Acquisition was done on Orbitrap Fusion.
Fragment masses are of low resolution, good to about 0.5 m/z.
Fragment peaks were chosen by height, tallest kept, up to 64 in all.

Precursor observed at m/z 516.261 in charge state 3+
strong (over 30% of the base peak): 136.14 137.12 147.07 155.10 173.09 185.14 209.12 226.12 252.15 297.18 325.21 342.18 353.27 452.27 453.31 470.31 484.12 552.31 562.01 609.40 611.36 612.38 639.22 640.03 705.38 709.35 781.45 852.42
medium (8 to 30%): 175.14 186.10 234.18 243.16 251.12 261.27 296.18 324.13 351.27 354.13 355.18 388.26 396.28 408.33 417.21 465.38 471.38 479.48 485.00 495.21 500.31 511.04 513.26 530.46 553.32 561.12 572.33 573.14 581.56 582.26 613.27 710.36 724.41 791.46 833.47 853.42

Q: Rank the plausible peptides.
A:
- QGGVQPQAGDGAQTPK(+8) 0.99

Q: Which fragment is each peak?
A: y1-H2O at 137.12; y1 at 155.10; y2-H2O at 234.18; b3 at 243.16; y2 at 252.15; b4-H2O at 324.13; b4 at 342.18; y3 at 353.27; b5-H2O at 452.27; y11-H2O++ at 530.46; y5 at 552.31; y6 at 609.40; y7 at 724.41; y8 at 781.45; y9 at 852.42; y9 13C at 853.42

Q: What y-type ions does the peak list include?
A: y1, y2, y3, y5, y6, y7, y8 and y9.

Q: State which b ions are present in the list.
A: b3 and b4.

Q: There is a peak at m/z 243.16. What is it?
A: m/z 243.16 is due to b3, that is, the first 3 residues (QGG), charge 1+.